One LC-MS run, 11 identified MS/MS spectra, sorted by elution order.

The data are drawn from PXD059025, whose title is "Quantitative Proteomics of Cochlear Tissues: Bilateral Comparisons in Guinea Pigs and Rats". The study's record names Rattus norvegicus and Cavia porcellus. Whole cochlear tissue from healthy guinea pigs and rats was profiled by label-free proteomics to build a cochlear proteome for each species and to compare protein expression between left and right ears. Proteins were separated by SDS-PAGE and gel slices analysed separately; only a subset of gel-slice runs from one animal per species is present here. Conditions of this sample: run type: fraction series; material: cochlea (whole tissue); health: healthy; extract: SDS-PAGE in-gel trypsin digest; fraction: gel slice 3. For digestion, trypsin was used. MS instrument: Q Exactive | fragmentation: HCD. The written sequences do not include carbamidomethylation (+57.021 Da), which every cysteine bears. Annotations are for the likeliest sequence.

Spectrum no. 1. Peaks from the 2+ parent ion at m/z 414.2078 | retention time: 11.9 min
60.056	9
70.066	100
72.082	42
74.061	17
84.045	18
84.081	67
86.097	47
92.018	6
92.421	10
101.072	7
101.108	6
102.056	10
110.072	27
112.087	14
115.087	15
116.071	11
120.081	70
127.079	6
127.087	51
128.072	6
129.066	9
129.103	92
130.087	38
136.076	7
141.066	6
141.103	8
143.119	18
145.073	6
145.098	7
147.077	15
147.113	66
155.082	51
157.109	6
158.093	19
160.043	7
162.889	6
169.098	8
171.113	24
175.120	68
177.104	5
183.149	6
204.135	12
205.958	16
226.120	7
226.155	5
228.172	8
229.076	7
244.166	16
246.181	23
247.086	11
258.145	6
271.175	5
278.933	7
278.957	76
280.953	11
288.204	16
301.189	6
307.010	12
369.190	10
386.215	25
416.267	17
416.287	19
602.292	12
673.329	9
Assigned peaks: y1 = 175.120 | y3 = 386.215 | y5 = 602.292 | y6 = 673.329 | b2 = 155.082 | b3 = 226.120 | y1-H2O = 157.109 | y1-NH3 = 158.093 | y3-NH3 = 369.190 | a2 = 127.087 | P immonium = 70.066 | E-H2O immonium = 84.045 | E immonium = 102.056 | R-NH3 immonium = 112.087
Possible sequences:
- GPASEPNR	0.95
Elemental formula: C33H54N12O13
Intensity explained: 30%
Precursor neutral mass: 826.401 Da

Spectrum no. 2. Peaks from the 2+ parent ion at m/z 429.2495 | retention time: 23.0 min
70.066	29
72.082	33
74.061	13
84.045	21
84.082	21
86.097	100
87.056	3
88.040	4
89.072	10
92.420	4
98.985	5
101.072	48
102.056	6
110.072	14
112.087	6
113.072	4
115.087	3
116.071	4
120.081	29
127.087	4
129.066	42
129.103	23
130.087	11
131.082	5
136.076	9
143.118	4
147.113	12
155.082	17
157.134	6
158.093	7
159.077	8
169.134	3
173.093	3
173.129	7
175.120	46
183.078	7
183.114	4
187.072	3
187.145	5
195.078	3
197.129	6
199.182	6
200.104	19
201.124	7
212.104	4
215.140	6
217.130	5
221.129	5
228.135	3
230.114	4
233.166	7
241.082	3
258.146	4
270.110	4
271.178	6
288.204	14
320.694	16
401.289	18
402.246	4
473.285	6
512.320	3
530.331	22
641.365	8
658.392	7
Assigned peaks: y1 = 175.120 | y2 = 288.204 | y3 = 401.289 | y4 = 530.331 | y5 = 658.392 | b2 = 129.066 | b3 = 200.104 | y1-NH3 = 158.093 | y2-NH3 = 271.178 | y4-H2O = 512.320 | y5-NH3 = 641.365 | y5-H2O++ = 320.694 | a2 = 101.072 | E-H2O immonium = 84.045 | L/I immonium = 86.097 | E immonium = 102.056 | R-NH3 immonium = 112.087
Possible sequences:
- AGAQELLR	0.99
Elemental formula: C36H64N12O12
Intensity explained: 50%
Taxon: Cavia porcellus
Precursor neutral mass: 856.484 Da

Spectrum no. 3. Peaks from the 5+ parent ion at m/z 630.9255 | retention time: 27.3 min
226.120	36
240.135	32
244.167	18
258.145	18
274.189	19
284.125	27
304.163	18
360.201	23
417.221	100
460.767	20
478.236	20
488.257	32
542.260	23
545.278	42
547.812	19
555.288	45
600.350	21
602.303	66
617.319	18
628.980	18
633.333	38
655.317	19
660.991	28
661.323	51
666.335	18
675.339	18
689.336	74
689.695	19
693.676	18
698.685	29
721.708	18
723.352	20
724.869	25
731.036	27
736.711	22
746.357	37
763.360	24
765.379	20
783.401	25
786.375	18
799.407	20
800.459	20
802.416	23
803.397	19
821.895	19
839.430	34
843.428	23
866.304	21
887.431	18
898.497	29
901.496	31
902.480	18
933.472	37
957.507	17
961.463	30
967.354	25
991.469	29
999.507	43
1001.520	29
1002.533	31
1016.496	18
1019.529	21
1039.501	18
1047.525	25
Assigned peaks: y4 = 360.201 | y5 = 417.221 | y6 = 488.257 | y7 = 545.278 | y8 = 602.303 | y9 = 689.336 | y10 = 802.416 | y20++ = 933.472 | b20++ = 1039.501 | y15-H2O++ = 661.323 | LSG-H2O internal = 240.135 | LSG internal = 258.145 | PGE internal = 284.125
Possible sequences:
- GTPPPGEPELGRPGSERPEHTGLLSGGAGGGAR	0.90
Elemental formula: C132H212N44O46
Intensity explained: 31%
Taxon: Cavia porcellus
Precursor neutral mass: 3149.591 Da

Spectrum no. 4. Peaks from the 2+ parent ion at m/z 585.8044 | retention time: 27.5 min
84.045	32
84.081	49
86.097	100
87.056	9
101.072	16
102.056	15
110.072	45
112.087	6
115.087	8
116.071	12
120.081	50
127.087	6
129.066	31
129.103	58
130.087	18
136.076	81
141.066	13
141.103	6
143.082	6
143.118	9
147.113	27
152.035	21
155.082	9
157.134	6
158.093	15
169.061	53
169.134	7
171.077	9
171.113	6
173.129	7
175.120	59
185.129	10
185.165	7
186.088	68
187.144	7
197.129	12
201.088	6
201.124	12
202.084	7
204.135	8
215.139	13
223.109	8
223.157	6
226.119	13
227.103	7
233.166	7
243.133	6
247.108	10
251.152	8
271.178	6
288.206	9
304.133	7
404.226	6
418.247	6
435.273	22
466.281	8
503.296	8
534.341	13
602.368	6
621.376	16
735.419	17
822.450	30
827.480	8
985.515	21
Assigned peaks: y1 = 175.120 | y2 = 288.206 | y3 = 435.273 | y4 = 534.341 | y5 = 621.376 | y6 = 735.419 | y7 = 822.450 | y8 = 985.515 | b2 = 186.088 | y2-NH3 = 271.178 | y3-NH3 = 418.247 | b2-NH3 = 169.061 | a2 = 158.093 | SN internal = 202.084 | Q-NH3 immonium = 84.045 | L/I immonium = 86.097 | N immonium = 87.056 | Q immonium = 101.072 | R-NH3 immonium = 112.087 | F immonium = 120.081 | Y immonium = 136.076
Possible sequences:
- GQYSNSVFIR	0.99
Elemental formula: C52H79N15O16
Intensity explained: 54%
Precursor neutral mass: 1169.594 Da

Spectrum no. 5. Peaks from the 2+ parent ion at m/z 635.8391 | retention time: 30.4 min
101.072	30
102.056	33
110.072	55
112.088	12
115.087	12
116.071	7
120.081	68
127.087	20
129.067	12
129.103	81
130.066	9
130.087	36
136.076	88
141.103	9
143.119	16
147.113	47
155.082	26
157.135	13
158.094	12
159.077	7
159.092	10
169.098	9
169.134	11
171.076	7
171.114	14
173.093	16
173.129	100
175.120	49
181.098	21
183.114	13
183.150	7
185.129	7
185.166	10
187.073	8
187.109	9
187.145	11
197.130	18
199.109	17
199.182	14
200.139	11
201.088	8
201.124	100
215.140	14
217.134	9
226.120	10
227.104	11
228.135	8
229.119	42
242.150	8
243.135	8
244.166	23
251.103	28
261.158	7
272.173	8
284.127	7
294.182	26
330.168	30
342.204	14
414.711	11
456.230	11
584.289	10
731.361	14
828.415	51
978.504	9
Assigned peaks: y1 = 175.120 | y4 = 456.230 | y5 = 584.289 | y6 = 731.361 | y7 = 828.415 | y7++ = 414.711 | b2 = 201.124 | b3 = 330.168 | y1-NH3 = 158.094 | b2-H2O = 183.114 | a2 = 173.129 | Q immonium = 101.072 | E immonium = 102.056 | H immonium = 110.072 | R-NH3 immonium = 112.088 | F immonium = 120.081
Possible sequences:
- SLELPFQGSHR	0.99
Elemental formula: C56H87N17O17
Intensity explained: 42%
Taxon: Cavia porcellus
Precursor neutral mass: 1269.664 Da

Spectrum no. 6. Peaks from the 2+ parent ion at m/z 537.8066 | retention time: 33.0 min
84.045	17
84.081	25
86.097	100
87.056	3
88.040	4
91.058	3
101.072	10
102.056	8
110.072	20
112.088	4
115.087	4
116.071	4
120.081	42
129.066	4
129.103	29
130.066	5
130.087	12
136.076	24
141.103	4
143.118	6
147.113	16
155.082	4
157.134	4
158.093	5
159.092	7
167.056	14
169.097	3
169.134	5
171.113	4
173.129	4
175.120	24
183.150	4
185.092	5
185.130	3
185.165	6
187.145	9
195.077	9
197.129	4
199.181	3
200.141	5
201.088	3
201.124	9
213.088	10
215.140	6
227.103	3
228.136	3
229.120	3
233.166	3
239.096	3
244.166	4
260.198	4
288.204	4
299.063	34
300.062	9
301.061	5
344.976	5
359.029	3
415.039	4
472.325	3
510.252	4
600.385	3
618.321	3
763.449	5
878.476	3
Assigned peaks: y1 = 175.120 | y2 = 288.204 | y4 = 472.325 | y5 = 600.385 | y6 = 763.449 | y7 = 878.476 | b2 = 197.129 | y1-NH3 = 158.093 | a2 = 169.134 | Q-NH3 immonium = 84.045 | L/I immonium = 86.097 | D immonium = 88.040 | Q immonium = 101.072 | R-NH3 immonium = 112.088 | Y immonium = 136.076
Possible sequences:
- VPDYQALLR	0.99
Elemental formula: C49H79N13O14
Intensity explained: 36%
Taxon: Cavia porcellus
Precursor neutral mass: 1073.599 Da

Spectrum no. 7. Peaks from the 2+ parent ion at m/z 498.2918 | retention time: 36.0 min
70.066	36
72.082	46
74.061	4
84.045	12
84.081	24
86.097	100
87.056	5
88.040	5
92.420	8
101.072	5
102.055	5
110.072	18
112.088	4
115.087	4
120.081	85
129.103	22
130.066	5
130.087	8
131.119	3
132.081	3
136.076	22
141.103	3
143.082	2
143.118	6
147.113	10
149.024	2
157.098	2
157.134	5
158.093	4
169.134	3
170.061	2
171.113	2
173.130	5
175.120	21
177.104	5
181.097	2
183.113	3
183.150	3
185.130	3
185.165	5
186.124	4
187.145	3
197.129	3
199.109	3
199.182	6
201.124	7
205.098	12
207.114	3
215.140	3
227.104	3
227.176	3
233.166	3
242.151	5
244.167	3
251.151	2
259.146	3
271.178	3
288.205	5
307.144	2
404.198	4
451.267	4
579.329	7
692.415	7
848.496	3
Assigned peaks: y1 = 175.120 | y2 = 288.205 | y3 = 451.267 | y4 = 579.329 | y5 = 692.415 | y7 = 848.496 | b2 = 205.098 | y1-NH3 = 158.093 | y2-NH3 = 271.178 | a2 = 177.104 | GV-CO internal = 129.103 | GV internal = 157.098 | LQ internal = 242.151 | V immonium = 72.082 | Q-NH3 immonium = 84.045 | L/I immonium = 86.097 | Q immonium = 101.072 | R-NH3 immonium = 112.088 | F immonium = 120.081 | Y immonium = 136.076
Possible sequences:
- FGVLQYLR	0.99
Elemental formula: C48H74N12O11
Intensity explained: 61%
Taxon: Cavia porcellus
Precursor neutral mass: 994.569 Da

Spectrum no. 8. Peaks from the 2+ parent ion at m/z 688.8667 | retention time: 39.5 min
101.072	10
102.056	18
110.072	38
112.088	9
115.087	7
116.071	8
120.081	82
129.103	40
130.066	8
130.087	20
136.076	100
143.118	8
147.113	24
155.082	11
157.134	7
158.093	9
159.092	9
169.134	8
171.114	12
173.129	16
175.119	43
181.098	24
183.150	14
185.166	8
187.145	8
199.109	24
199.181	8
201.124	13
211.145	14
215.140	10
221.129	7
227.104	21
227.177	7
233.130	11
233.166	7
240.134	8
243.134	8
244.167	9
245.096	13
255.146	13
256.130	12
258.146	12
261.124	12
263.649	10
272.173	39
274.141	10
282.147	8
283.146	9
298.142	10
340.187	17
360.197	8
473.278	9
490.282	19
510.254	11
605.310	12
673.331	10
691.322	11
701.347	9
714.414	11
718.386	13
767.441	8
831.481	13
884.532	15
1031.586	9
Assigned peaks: y1 = 175.119 | y4 = 490.282 | y5 = 605.310 | y7 = 831.481 | b2 = 201.124 | y1-NH3 = 158.093 | b3-H2O = 298.142 | a2 = 173.129 | E immonium = 102.056 | R-NH3 immonium = 112.088
Possible sequences:
- LSDETLLDIMAR	0.90
Elemental formula: C58H101N15O21S
Intensity explained: 16%
Precursor neutral mass: 1375.719 Da

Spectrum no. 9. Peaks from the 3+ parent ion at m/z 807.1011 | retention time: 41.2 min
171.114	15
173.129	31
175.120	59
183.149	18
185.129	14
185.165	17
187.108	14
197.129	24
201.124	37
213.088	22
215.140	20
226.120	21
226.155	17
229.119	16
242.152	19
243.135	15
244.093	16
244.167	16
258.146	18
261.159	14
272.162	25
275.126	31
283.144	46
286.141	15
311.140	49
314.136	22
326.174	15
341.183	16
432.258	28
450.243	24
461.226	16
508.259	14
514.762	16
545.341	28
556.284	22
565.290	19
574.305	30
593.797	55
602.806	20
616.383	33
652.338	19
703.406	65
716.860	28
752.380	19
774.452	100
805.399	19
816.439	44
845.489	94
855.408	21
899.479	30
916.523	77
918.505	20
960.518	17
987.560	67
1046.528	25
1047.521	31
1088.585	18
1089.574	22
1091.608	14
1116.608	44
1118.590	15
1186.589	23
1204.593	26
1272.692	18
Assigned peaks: y1 = 175.120 | y4 = 432.258 | y5 = 545.341 | y6 = 616.383 | y7 = 703.406 | y8 = 774.452 | y9 = 845.489 | y10 = 916.523 | y11 = 987.560 | y12 = 1116.608 | y14 = 1272.692 | b2 = 275.126 | b4 = 461.226 | b5 = 574.305 | b7 = 816.439 | b9 = 1046.528 | b11 = 1204.593 | b11++ = 602.806 | b12++ = 652.338 | b13++ = 716.860 | b14++ = 752.380 | b8-H2O = 899.479 | b8-H2O++ = 450.243 | b9-H2O++ = 514.762 | b10-H2O++ = 565.290 | b11-H2O = 1186.589 | b11-H2O++ = 593.797 | VA internal = 171.114 | IS-CO internal = 173.129 | AI internal = 185.129 | SV internal = 187.108 | LT-H2O internal = 197.129 | IS internal = 201.124 | LT internal = 215.140 | VE internal = 229.119 | LE internal = 243.135 | TGV internal = 258.146 | SAI internal = 272.162 | GVE internal = 286.141
Possible sequences:
- HHSVLELTETGVEAAAASAISVAR	0.99
Elemental formula: C103H171N31O36
Intensity explained: 71%
Taxon: Cavia porcellus
Precursor neutral mass: 2418.281 Da

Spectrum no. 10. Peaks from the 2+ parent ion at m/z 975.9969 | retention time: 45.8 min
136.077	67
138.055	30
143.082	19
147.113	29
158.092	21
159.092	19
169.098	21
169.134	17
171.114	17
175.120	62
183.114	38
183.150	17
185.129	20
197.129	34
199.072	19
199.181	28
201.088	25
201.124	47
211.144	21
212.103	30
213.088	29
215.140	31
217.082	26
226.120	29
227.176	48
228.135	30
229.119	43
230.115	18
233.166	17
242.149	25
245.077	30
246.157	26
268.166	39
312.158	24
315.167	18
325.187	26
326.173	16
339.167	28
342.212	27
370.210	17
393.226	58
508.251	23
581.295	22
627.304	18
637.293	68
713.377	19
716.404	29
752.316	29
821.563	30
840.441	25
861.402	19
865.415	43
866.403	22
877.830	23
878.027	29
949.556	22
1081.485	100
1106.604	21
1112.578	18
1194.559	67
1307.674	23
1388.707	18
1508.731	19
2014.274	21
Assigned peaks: y1 = 175.120 | y3 = 393.226 | y4 = 508.251 | y5 = 637.293 | y6 = 752.316 | y7 = 865.415 | y9 = 1081.485 | y10 = 1194.559 | y13 = 1508.731 | b2 = 229.119 | y1-NH3 = 158.092 | b6-NH3 = 627.304 | a2 = 201.124 | SNL internal = 315.167
Possible sequences:
- IDLTSNLISEIDEDAFR	0.99
Elemental formula: C84H135N21O32
Intensity explained: 33%
Precursor neutral mass: 1949.979 Da

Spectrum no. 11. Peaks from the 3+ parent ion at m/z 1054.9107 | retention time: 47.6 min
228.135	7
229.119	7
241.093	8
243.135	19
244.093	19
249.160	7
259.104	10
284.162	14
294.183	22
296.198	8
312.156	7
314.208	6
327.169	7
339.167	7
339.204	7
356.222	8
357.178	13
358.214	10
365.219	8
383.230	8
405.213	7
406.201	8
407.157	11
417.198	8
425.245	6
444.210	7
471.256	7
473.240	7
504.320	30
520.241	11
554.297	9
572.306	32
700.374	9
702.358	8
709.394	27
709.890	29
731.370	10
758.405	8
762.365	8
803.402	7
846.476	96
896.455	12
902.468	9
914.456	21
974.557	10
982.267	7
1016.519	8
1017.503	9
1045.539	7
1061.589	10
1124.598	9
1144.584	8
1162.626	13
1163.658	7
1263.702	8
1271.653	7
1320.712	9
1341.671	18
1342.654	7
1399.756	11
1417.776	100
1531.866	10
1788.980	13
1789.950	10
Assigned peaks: y2 = 294.183 | y4 = 504.320 | y8 = 846.476 | y9 = 974.557 | y10 = 1061.589 | y12 = 1263.702 | y13 = 1320.712 | y14 = 1417.776 | y14++ = 709.394 | y18 = 1788.980 | b3 = 314.208 | y14-H2O = 1399.756 | y14-H2O++ = 700.374 | b3-H2O = 296.198 | b4-H2O = 383.230 | b8-H2O = 902.468 | b9-NH3 = 1016.519 | b10-H2O = 1144.584 | LD internal = 229.119 | GNS-H2O internal = 241.093 | LE internal = 243.135 | DQ internal = 244.093 | GNS internal = 259.104 | LEL internal = 356.222 | LDQ internal = 357.178 | PIF internal = 358.214 | QYL internal = 405.213 | YLE internal = 406.201 | DQY internal = 407.157 | TSLD internal = 417.198 | SLDQ internal = 444.210 | LDQY internal = 520.241 | PGTTSK internal = 572.306 | y14++ isotope = 709.890
Possible sequences:
- VLTSLDQYLELVGNSLPGTTSKPGSTPIFK	0.90
Elemental formula: C143H232N34O46
Intensity explained: 69%
Taxon: Cavia porcellus
Precursor neutral mass: 3161.710 Da